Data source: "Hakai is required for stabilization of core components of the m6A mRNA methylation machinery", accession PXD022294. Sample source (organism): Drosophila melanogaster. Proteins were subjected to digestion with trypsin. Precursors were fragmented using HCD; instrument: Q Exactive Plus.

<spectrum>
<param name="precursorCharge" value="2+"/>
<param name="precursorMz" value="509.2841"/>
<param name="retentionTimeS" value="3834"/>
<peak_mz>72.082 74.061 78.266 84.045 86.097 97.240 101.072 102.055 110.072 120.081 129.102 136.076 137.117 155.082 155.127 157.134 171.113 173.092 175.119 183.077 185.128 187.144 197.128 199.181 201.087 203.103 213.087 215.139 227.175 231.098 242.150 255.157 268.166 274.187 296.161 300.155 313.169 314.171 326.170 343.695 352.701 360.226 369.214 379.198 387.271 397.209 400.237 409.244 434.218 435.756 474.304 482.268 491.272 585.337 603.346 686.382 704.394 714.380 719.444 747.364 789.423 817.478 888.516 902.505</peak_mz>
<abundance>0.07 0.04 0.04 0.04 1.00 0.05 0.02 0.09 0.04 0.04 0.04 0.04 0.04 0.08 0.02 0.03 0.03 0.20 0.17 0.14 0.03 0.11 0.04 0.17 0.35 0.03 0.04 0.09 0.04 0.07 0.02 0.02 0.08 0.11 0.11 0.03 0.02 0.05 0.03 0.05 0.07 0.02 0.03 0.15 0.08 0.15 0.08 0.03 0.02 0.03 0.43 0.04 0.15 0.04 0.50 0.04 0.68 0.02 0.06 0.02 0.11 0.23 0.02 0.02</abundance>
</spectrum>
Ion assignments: [(72.08, "immonium V"), (74.06, "immonium T"), (84.05, "immonium E-H2O"), (86.10, "immonium L/I"), (102.06, "a1"), (157.13, "int AL-CO"), (173.09, "a2"), (175.12, "y1"), (183.08, "b2-H2O"), (185.13, "int AL"), (187.14, "int LT-CO"), (197.13, "int LT-H2O"), (201.09, "b2"), (203.10, "int TE-CO"), (213.09, "int TE-H2O"), (215.14, "int LT"), (231.10, "int TE"), (274.19, "y2"), (296.16, "b3-H2O"), (314.17, "b3"), (343.70, "y6-H2O++"), (352.70, "y6++"), (387.27, "y3"), (397.21, "b4-H2O"), (400.24, "y7-H2O++"), (409.24, "y7++"), (435.76, "y8-H2O++"), (474.30, "y4"), (585.34, "y5-H2O"), (603.35, "y5"), (686.38, "y6-H2O"), (704.39, "y6"), (817.48, "y7"), (888.52, "y8")]
Top candidate: EALTESLVR - 99%
Theoretical neutral mass: 1016.5502 Da
Backbone bonds with an ion: 8 of 8
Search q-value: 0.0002
From protein: Signal recognition particle receptor subunit alpha homolog (SrpRalpha, Q9U5L1)
Protein positions: 364-372
Order taken from the database: none